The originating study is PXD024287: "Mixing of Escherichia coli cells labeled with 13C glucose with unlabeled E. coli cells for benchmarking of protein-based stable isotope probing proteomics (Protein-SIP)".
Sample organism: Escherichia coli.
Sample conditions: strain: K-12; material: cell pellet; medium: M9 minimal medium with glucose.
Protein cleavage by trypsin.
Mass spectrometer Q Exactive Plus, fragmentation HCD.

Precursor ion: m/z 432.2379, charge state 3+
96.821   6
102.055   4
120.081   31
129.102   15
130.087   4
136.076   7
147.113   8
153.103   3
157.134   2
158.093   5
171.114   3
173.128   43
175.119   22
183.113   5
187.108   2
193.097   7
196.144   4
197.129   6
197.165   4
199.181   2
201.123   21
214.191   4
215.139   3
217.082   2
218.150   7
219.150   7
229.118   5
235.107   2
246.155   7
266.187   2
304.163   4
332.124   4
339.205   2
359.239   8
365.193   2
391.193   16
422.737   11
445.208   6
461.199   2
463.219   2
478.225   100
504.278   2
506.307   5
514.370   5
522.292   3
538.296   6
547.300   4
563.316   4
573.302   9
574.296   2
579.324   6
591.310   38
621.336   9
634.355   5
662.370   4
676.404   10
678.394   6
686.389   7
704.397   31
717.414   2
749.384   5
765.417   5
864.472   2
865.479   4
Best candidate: KIDFSLISSER
How sure: 99%
Modified residues: none
Elemental formula: C57H95N15O19
Theoretical neutral mass: 1293.6929 Da
Error: -0.8 ppm
Intensity explained: 64%
Backbone bonds with an ion: 7 of 10
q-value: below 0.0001
Protein's organism: Escherichia coli
Measured neutral mass: 1293.692 Da
Stretches of unproven order: K1-F4
Annotation:
imm. E: 102.055
imm. F: 120.081
y1-NH3: 158.093
int SL-CO: 173.128
y1: 175.119
int SL-H2O: 183.113
int SL: 201.123
a2: 214.191
int SE: 217.082
int ID: 229.118
int FS: 235.107
y2: 304.163
b3-H2O: 339.205
y3: 391.193
y4-NH3: 461.199
int IDFS: 463.219
y4: 478.225
b4: 504.278
a5: 563.316
b5-H2O: 573.302
b5: 591.310
a6: 676.404
b6-H2O: 686.389
b6: 704.397